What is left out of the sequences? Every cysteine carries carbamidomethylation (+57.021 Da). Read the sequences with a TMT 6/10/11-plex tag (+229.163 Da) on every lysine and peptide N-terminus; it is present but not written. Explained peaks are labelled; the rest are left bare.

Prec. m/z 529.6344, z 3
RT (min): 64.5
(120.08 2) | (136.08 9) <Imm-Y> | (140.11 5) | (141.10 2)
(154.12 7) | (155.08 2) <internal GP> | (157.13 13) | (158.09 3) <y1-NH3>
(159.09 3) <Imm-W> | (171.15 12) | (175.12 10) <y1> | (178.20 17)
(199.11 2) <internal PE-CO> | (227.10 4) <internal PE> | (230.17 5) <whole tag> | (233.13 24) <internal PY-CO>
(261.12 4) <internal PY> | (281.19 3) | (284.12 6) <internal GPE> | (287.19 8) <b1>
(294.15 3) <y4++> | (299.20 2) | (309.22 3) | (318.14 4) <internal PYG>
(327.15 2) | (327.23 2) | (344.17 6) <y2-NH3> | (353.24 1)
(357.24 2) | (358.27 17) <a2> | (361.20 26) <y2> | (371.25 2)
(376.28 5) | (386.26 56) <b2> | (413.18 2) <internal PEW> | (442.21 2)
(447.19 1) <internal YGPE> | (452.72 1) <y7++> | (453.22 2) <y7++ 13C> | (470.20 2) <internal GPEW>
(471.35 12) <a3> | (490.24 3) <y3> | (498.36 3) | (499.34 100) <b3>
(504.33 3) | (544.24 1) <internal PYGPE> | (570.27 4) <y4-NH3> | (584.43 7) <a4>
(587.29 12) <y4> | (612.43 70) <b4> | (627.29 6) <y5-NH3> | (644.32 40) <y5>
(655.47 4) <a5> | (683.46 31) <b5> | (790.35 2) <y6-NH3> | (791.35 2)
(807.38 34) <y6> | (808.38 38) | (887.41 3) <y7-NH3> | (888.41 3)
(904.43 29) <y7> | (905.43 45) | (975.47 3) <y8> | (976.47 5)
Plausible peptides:
1. GVILAPYGPEWR [high, 99%]
Modified residues: only the fixed ones
Molecular formula: C73[13C]4H116N17[15N]O18
Monoisotopic mass: 1585.8820 Da
Error: -0.4 ppm
Share of listed intensity explained: 76%
Bond coverage: 11 of 11
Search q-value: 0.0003
Source protein: Cytochrome P450 2D26 (Cyp2d26, Q8CIM7)
Protein positions: 121-132
Neutral mass: 1585.881 Da
Order not fixed by the main ion series: none

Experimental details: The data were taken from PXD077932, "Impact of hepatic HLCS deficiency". Source organism: Mus musculus. Experimental condition: run type: fraction series; material: liver; genotype: Hlcs floxed; time: 24 h fasted; tmt mix: eGFP-injected control and iCre-injected Hlcs liver knockout; fraction: 10. Digestion was done with trypsin. Measured on Orbitrap Fusion Lumos (HCD).